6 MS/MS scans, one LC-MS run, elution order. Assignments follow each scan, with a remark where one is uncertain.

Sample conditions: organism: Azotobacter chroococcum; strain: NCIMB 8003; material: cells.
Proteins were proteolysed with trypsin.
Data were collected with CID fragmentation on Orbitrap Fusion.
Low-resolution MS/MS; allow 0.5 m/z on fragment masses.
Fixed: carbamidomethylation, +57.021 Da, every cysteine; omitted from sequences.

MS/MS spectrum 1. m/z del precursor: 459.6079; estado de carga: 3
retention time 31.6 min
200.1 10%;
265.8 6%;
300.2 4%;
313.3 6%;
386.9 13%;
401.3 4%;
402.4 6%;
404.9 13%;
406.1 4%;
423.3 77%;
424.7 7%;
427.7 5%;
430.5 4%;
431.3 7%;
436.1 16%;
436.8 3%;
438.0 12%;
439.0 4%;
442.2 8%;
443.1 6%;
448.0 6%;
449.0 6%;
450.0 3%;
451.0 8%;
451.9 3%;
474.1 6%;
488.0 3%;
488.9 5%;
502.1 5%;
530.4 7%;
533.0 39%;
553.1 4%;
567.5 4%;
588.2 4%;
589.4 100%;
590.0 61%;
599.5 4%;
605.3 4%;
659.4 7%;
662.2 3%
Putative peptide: AKLYELEVQKR (confidence 99%)
Assigned peaks:
  431.3 y3
  530.4 y4
  659.4 y5
  386.9 y6++
  451.0 y7++
  533.0 y8++
  589.4 y9++
  436.1 y10+++
  200.1 b2
  313.3 b3
  605.3 b5
  442.2 y7-H2O++

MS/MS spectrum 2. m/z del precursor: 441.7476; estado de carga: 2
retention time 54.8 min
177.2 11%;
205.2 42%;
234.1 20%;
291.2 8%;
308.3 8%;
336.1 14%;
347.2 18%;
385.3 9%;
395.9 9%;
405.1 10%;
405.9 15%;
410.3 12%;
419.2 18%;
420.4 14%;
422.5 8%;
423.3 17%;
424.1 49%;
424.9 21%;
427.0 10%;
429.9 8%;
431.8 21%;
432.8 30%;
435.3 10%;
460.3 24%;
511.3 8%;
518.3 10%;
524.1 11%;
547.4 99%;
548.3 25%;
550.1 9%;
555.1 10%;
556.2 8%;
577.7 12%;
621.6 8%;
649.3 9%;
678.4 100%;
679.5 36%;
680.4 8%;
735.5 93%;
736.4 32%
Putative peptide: FGMSLLSK (confidence 99%)
Assigned peaks:
  234.1 y2
  347.2 y3
  460.3 y4
  547.4 y5
  678.4 y6
  735.5 y7
  205.2 b2
  336.1 b3
  649.3 b6
  405.1 b4-H2O
  518.3 b5-H2O
  177.2 a2
  432.8 prec-H2O++
  548.3 y5 M+1
  679.5 y6 M+1

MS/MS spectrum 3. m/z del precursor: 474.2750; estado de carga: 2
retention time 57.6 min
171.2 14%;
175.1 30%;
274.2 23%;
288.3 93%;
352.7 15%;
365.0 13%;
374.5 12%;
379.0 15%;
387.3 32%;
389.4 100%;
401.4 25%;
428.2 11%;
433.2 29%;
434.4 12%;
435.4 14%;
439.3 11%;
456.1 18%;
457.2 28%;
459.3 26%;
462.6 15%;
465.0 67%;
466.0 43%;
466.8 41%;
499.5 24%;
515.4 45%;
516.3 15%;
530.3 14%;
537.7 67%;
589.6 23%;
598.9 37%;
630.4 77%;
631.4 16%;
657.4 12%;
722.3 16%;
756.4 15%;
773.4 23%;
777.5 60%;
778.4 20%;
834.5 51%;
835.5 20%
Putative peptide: LGFDQLVR (confidence 99%)
Assigned peaks:
  175.1 y1
  274.2 y2
  387.3 y3
  515.4 y4
  630.4 y5
  777.5 y6
  389.4 y6++
  834.5 y7
  171.2 b2
  433.2 b4
  773.4 b7
  657.4 b6-NH3
  756.4 b7-NH3
  465.0 prec-H2O++
  516.3 y4 M+1
  631.4 y5 M+1
  778.4 y6 M+1
  835.5 y7 M+1

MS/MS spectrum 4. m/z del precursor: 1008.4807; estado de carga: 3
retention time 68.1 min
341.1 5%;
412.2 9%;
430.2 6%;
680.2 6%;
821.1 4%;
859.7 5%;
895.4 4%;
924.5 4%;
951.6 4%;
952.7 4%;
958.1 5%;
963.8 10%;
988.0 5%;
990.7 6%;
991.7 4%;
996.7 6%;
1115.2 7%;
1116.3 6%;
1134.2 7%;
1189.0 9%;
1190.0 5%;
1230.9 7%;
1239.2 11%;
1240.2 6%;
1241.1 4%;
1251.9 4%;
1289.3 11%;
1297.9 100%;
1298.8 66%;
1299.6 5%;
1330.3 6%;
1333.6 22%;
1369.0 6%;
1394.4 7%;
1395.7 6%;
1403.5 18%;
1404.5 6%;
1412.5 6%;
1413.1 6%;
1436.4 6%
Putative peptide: EASAAPACGYASMHAEQQEKLLQDAFTV (confidence 90%)
Assigned peaks:
  680.2 y6
  988.0 y17++
  1297.9 y23++
  1412.5 y26++
  430.2 b5
  341.1 b4-H2O
  412.2 b5-H2O
  963.8 b27-H2O+++ or b27-NH3+++
  1403.5 b26++ or y26-H2O++

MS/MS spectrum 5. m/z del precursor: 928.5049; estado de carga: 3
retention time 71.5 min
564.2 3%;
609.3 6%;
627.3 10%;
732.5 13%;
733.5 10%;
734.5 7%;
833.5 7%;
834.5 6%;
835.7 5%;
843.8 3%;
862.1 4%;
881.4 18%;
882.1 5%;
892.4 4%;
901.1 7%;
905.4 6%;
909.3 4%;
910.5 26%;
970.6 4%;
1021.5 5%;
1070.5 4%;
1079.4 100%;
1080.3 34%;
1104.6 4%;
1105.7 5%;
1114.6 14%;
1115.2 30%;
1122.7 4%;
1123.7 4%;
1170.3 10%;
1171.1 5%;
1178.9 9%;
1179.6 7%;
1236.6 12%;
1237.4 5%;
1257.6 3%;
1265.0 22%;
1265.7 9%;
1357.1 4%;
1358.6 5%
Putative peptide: AALGDQAPVDSWDLVFKPENIEKLK (confidence 90%)
Assigned peaks:
  970.6 y8
  1079.4 y18++
  1114.6 y19++
  1178.9 y20++
  1236.6 y21++
  1265.0 y22++
  881.4 y23+++
  627.3 b7
  609.3 b7-H2O
  910.5 a10

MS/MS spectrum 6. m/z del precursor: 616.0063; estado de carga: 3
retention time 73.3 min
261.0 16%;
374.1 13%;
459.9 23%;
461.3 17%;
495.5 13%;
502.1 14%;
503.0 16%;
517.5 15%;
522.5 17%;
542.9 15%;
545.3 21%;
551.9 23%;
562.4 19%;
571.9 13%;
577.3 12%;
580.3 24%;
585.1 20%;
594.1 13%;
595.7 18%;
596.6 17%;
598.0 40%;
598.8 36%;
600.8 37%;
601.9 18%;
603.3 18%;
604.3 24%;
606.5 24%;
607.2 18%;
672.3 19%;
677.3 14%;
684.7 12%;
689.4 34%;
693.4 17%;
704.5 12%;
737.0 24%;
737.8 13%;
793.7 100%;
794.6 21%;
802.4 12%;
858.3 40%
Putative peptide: MELEQILAKLDTGASAR (confidence 50%) / MELEQIIAKLDTGASAR (confidence 50%)
Leucine and isoleucine cannot be told apart here.
Assigned peaks for the leading candidate:
  461.3 y5
  562.4 y6
  677.3 y7
  459.9 y9++
  495.5 y10++
  551.9 y11++
  672.3 y13++
  737.0 y14++
  793.7 y15++
  858.3 y16++
  261.0 b2
  374.1 b3
  503.0 b4
  693.4 b12++
  545.3 y6-NH3